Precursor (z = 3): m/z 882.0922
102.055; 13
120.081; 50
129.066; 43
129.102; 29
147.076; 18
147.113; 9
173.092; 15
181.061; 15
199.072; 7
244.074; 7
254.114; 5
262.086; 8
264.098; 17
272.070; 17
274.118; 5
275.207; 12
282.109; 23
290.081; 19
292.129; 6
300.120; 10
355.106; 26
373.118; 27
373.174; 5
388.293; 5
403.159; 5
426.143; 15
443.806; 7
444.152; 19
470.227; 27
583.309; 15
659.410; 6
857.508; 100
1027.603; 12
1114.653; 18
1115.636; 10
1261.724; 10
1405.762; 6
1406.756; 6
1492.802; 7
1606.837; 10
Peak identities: 147.113 y1 +K | 275.207 y2 +K | 388.293 y3 +I | 659.410 y6 +AEA | 857.508 y8 +PT | 1027.603 y10 +GL | 1114.653 y11 +S | 1261.724 y12 +F | 1405.762 y14 +GS | 1492.802 y15 +S | 1606.837 y16 +N | 290.081 b2 +EC[Carbamidomethyl] | 129.102 y1-H2O | 272.070 b2-H2O | 373.118 b3-H2O | 444.152 b4-H2O | 102.055 a1 | 262.086 a2 | 173.092 int TA | 274.118 int GFS-H2O | 292.129 int GFS | 373.174 int TAEA | 470.227 int PTAEA | 583.309 int PTAEAI | 120.081 imm. F | 1406.756 y14 M+1
Suggested sequence: EC[Carbamidomethyl]TAADGFSVNSGSFSGLPTAEAIKK (confidence 90%)
Precursor error: +2.3 ppm
Backbone bonds with an ion: 12 of 25
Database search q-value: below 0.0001
Protein: Leucine--tRNA ligase (leuS, A0AAE6M7K1)

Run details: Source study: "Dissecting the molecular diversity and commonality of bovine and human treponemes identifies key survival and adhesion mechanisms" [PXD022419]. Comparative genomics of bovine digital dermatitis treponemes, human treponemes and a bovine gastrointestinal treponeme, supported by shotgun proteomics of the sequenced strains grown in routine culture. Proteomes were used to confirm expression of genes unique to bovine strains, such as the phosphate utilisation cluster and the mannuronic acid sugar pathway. Proteins were digested with trypsin. Spectra from Q Exactive.